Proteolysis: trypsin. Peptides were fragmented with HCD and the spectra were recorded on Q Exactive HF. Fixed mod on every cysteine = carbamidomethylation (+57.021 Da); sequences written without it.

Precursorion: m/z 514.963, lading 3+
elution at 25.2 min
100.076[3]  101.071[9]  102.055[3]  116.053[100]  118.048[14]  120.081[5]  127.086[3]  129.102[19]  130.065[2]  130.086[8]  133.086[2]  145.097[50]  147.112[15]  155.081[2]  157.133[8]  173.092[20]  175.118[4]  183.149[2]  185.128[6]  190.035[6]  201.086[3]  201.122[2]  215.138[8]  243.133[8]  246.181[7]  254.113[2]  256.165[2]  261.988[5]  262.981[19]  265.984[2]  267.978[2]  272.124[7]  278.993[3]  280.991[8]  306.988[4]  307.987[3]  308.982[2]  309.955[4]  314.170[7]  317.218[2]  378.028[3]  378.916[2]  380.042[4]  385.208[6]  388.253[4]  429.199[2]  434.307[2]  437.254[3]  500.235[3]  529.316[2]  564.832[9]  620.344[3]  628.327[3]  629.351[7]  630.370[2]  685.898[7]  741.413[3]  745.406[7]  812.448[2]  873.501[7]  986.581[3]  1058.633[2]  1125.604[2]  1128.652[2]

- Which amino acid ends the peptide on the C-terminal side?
  K (lysine).

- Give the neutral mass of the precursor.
  The neutral mass is 1541.867 Da, from (m/z − 1.00728) × 3.

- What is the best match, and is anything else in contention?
  TAIEAALKDLEAAVK, probability 0.99

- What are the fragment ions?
  147.112 (y1) | 246.181 (y2) | 317.218 (y3) | 388.253 (y4) | 745.406 (y7) | 873.501 (y8) | 437.254 (y8^2) | 986.581 (y9) | 529.316 (y10^2) | 1128.652 (y11) | 564.832 (y11^2) | 629.351 (y12^2) | 685.898 (y13^2) | 173.092 (b2) | 129.102 (y1-H2O) | 130.086 (y1-NH3) | 620.344 (y12-H2O^2) | 155.081 (b2-H2O) | 145.097 (a2) | 254.113 (EAA-H2O internal) | 256.165 (AAL internal) | 272.124 (EAA internal) | 314.170 (AIE internal) | 385.208 (AIEA internal) | 429.199 (DLEA internal) | 102.055 (Imm-E)

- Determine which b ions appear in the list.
  b2.

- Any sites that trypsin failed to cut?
  The number of missed sites is 1: after K8.